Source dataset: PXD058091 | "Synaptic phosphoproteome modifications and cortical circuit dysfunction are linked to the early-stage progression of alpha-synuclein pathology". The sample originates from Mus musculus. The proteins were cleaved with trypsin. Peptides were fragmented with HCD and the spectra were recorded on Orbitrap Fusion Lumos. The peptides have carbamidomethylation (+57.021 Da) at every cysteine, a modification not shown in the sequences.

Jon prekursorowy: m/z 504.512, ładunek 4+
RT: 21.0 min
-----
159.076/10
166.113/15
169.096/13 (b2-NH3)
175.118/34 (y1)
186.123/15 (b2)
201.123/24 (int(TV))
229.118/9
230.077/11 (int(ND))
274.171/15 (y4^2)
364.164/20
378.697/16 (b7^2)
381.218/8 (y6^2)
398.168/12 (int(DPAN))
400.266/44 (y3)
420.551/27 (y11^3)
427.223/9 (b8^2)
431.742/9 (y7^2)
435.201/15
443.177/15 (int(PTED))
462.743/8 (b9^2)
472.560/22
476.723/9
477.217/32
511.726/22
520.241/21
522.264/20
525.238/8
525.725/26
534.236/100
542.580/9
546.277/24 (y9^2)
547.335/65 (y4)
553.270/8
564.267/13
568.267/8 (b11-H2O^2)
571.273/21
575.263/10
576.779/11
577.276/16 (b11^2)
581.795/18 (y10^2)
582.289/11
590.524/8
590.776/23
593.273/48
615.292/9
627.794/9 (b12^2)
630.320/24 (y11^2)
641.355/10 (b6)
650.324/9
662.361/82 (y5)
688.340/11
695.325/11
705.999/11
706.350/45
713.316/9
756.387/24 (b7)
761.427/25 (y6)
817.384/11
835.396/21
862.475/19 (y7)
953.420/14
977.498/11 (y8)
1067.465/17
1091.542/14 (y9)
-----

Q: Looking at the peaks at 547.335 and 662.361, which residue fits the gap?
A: It works out to 115.026, which fits aspartate (D) (residue mass 115.027).

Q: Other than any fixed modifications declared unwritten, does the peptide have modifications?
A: No reportable modification.

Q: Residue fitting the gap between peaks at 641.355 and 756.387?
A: The two peaks differ by 115.032; this matches aspartate (D), residue mass 115.027.

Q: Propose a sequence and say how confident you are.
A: GKKPTEDPANDTVDFPKR
Reliability: firm

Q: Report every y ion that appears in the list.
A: y1, y3, y4, y5, y6, y7, y8, y9, y10 and y11.

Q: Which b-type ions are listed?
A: b2, b6, b7, b8, b9, b11 and b12.

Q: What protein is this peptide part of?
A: Catenin delta-1 (Ctnnd1, P30999), residues 632 to 649; the same sequence is also encoded elsewhere (other genes: 1).

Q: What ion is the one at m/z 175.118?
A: The peak at m/z 175.118 is the ion y1, which here means the last residue (R), charge 1+.